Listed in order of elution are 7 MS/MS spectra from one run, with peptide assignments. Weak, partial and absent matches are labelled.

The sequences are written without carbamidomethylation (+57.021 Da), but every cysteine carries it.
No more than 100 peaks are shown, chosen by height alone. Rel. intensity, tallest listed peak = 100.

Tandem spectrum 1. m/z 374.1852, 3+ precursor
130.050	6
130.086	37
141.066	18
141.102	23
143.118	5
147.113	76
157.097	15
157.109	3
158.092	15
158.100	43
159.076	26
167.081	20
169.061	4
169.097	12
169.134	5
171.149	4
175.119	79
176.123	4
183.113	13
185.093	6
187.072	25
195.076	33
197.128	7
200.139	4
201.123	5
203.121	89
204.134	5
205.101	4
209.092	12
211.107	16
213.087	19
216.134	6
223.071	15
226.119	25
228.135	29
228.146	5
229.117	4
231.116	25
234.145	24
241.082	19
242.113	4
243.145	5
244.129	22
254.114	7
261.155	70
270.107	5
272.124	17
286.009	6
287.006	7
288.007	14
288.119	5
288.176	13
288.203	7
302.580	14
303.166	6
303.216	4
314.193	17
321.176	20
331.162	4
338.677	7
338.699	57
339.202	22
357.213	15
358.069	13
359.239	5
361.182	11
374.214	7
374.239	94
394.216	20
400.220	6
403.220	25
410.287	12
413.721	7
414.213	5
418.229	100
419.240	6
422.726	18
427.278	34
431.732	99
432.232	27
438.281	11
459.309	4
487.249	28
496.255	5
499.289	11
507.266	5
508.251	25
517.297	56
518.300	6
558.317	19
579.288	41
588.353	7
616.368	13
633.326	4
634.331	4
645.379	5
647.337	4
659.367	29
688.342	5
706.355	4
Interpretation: EEGETMLRR [0.98]
Precursor mass error: -0.4 ppm | Matched intensity: 28% | Source protein: Homocysteine S-methyltransferase 3 (KK1_007697, A0A151U6Y9) | Precursor neutral mass: 1119.534 Da | Residues the ladder does not order: M6-R8
Peak labels: 157.109 (y1-18); 158.092 (y1-17); 175.119 (y1); 176.123 (y1 iso1); 241.082 (b2-18); 288.119 (a3); 288.176 (y4^2+); 314.193 (y2-17); 338.699 (y5^2+); 339.202 (y5^2+ iso1); 394.216 (y6-18^2+); 403.220 (y6^2+); 422.726 (y7-18^2+); 427.278 (y3-17); 431.732 (y7^2+); 432.232 (y7^2+ iso1); 487.249 (y8-18^2+); 496.255 (y8^2+); 558.317 (y4-17); 659.367 (y5-17)

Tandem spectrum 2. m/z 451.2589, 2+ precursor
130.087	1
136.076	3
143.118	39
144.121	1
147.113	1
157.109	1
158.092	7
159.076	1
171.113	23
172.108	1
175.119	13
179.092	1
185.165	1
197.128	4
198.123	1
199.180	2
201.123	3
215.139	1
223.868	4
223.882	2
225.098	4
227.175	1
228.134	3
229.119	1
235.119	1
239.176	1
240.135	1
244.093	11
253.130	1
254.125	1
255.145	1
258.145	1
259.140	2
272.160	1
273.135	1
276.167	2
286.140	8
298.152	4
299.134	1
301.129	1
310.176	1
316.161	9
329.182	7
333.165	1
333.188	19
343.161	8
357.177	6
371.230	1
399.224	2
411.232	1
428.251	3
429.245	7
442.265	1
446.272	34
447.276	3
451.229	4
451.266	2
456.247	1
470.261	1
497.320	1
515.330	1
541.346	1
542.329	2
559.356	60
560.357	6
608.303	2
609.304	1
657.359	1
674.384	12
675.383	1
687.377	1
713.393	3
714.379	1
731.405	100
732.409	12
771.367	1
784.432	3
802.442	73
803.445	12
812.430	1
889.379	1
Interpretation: GIDVAIASR [0.80]
Precursor neutral mass: 900.503 Da
Peak labels: 143.118 (a2); 144.121 (a2 iso1); 157.109 (y1-18); 158.092 (y1-17); 159.076 (internal AS); 171.113 (b2); 175.119 (y1); 201.123 (internal ID-28); 229.119 (internal ID); 258.145 (a3); 272.160 (internal IAS); 286.140 (b3); 316.161 (y3-17); 333.188 (y3); 399.224 (internal IDVA); 428.251 (a5); 429.245 (y4-17); 446.272 (y4); 447.276 (y4 iso1); 456.247 (b5); 713.393 (y7-18); 714.379 (y7-17); 731.405 (y7); 732.409 (y7 iso1)

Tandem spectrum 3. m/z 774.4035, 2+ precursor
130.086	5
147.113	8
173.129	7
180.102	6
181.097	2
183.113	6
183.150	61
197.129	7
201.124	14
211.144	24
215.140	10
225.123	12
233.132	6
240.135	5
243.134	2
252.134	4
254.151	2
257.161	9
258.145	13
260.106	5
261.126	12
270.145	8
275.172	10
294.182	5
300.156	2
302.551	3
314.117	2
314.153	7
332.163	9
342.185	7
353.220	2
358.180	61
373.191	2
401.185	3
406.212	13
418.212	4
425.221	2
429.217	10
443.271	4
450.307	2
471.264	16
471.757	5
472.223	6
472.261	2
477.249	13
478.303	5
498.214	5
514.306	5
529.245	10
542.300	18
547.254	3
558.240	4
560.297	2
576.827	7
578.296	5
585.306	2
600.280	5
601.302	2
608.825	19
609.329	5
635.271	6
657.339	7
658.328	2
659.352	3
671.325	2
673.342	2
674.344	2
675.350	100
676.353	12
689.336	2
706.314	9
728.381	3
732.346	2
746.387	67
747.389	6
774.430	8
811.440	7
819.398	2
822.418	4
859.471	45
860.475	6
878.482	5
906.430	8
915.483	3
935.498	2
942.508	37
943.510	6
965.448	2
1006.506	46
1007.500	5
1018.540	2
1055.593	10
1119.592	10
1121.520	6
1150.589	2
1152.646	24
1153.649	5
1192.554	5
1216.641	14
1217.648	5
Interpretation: ISMPIM[Oxidation]IAPTAMQK [0.99]
Precursor mass error: +0.2 ppm | Matched intensity: 80% | Precursor neutral mass: 1546.792 Da | Residues the ladder does not order: I1-S2
Peak labels: 130.086 (y1-17); 147.113 (y1); 173.129 (a2); 183.113 (b2-18); 183.150 (internal PI-28); 201.124 (b2); 211.144 (internal PI); 233.132 (internal IM[Oxidation]-28); 252.134 (internal APT-18); 257.161 (y2-18); 258.145 (y2-17); 260.106 (internal MQ); 261.126 (internal IM[Oxidation]); 270.145 (internal APT); 275.172 (y2); 314.153 (b3-18); 332.163 (b3); 342.185 (internal MPI); 358.180 (internal PIM[Oxidation]); 401.185 (internal PTAM); 406.212 (y3); 429.217 (b4); 471.264 (internal PIM[Oxidation]I); 477.249 (y4); 514.306 (a5); 529.245 (internal PTAMQ); 542.300 (b5); 560.297 (y10^2+); 576.827 (y11-64^2+); 578.296 (y5); 608.825 (y11^2+); 609.329 (y11^2+ iso1); 657.339 (y6-18); 658.328 (y6-17); 671.325 (b6-18); 674.344 (y12^2+); 675.350 (y6); 676.353 (y6 iso1); 689.336 (b6); 728.381 (y7-18); 746.387 (y7); 747.389 (y7 iso1); 859.471 (y8); 860.475 (y8 iso1); 942.508 (y9-64); 943.510 (y9-64 iso1); 1006.506 (y9); 1055.593 (y10-64); 1119.592 (y10); 1152.646 (y11-64); 1153.649 (y11-64 iso1); 1216.641 (y11); 1217.648 (y11 iso1)

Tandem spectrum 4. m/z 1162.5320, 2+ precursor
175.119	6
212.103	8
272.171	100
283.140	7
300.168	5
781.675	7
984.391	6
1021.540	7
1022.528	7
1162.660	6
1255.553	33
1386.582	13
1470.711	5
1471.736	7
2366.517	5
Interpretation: LDIPNAWQMPQGGVDEGEDPR [0.60]
Precursor neutral mass: 2323.049 Da
Peak labels: 175.119 (y1); 212.103 (internal PN); 272.171 (y2); 283.140 (internal PNA); 1255.553 (y12); 1386.582 (y13)

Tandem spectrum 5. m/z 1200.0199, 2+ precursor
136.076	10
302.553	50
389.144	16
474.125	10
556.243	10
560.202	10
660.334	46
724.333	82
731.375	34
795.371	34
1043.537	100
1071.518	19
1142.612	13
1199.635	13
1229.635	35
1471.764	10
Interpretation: QYNLDNNM[Oxidation]DGFYIAPAFM[Oxidation]DK [0.60]
Precursor neutral mass: 2398.025 Da
Peak labels: 136.076 (Y immonium); 389.144 (b3-17); 556.243 (y4); 660.334 (y6-64); 724.333 (y6); 731.375 (y7-64); 795.371 (y7); 1071.518 (y9)

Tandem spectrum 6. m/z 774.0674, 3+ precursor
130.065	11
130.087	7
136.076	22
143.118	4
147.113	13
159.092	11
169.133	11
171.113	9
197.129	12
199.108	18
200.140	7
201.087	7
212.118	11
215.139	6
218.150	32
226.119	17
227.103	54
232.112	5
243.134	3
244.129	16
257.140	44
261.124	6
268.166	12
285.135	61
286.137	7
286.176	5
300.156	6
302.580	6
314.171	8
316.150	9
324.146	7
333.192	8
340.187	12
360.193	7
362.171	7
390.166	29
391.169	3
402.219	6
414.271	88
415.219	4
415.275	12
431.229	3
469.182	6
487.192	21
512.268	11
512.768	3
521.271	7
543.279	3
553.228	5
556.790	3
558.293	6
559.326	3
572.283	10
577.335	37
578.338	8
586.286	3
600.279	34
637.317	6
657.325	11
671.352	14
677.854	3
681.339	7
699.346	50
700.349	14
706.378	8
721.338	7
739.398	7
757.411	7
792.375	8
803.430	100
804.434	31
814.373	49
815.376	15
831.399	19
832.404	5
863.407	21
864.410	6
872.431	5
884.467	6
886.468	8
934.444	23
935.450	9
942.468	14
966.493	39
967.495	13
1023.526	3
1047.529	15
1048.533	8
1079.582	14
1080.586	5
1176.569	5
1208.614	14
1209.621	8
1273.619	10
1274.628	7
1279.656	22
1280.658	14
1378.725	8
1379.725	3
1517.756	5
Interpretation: HFSDLVDKVAELYPEYPVAK [0.99]
Precursor mass error: +0.7 ppm | Matched intensity: 80% | Source protein: Dihydroflavonol-4-reductase (KK1_020434, A0A151UA70) | Precursor neutral mass: 2319.180 Da | Residues the ladder does not order: H1-F2, S3-D4, P17-V18
Peak labels: 130.087 (y1-17); 136.076 (Y immonium); 143.118 (internal VA-28); 147.113 (y1); 169.133 (internal PV-28); 171.113 (internal VA); 197.129 (internal PV); 199.108 (internal PE-28); 200.140 (y2-18); 201.087 (internal AE); 215.139 (internal EL-28); 218.150 (y2); 227.103 (internal PE); 243.134 (internal EL); 244.129 (internal DK); 257.140 (a2); 261.124 (internal YP); 268.166 (internal PVA); 285.135 (b2); 286.137 (b2 iso1); 300.156 (internal VAE); 314.171 (internal AEL); 316.150 (internal SDL); 360.193 (internal YPV); 390.166 (internal YPE); 391.169 (internal YPE iso1); 402.219 (y7^2+); 414.271 (y4); 415.219 (internal SDLV); 415.275 (y4 iso1); 431.229 (internal YPVA); 469.182 (b4-18); 487.192 (b4); 512.268 (b9-18^2+); 512.768 (b9-18^2+ iso1); 521.271 (b9^2+); 553.228 (internal YPEY); 556.790 (b10^2+); 572.283 (a5); 577.335 (y5); 578.338 (y5 iso1); 586.286 (internal PEYPV); 600.279 (b5); 657.325 (internal PEYPVA); 671.352 (a6); 677.854 (b12^2+); 681.339 (b6-18); 699.346 (b6); 700.349 (b6 iso1); 706.378 (y6); 803.430 (y7); 804.434 (y7 iso1); 814.373 (b7); 815.376 (b7 iso1); 872.431 (b15^2+); 942.468 (b8); 966.493 (y8); 967.495 (y8 iso1); 1023.526 (b9-18); 1079.582 (y9); 1080.586 (y9 iso1); 1208.614 (y10); 1209.621 (y10 iso1); 1279.656 (y11); 1280.658 (y11 iso1); 1378.725 (y12); 1379.725 (y12 iso1); 1517.756 (b13)
Further peaks fit a co-eluting peptide: WSPELAAACEVWK/2 at m/z 773.87, with 333.192 (y2); 721.338 (y5); 792.375 (y6); 863.407 (y7); 934.444 (y8); 1047.529 (y9); 1176.569 (y10); 1273.619 (y11)

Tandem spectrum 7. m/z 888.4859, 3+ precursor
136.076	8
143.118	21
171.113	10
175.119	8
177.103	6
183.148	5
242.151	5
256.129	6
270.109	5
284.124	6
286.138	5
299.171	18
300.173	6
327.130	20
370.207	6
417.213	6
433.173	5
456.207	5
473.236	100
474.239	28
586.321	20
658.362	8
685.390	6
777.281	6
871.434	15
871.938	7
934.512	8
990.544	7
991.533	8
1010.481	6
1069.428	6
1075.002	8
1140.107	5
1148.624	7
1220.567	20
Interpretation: AVQAQEGIAALRDNVDTLIVIPNDK [0.90]
Precursor mass error: +2.6 ppm | Matched intensity: 59% | Source protein: Cell division protein ftsZ (KK1_010363, A0A151TVL4) | Precursor neutral mass: 2662.436 Da | Residues the ladder does not order: A1-V2, Q5-I19, P22-K25
Peak labels: 143.118 (a2); 171.113 (b2); 242.151 (internal GIA); 299.171 (b3); 300.173 (b3 iso1); 327.130 (internal PND); 370.207 (b4); 456.207 (y4-17); 473.236 (y4); 474.239 (y4 iso1); 586.321 (y5); 685.390 (y6)

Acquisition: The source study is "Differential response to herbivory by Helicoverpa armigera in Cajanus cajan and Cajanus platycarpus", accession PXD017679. The sample analysed here came from Cajanus cajan. Conditions of this sample: material: leaf. Enzyme: trypsin. The experiment used Q Exactive HF as its mass spectrometer.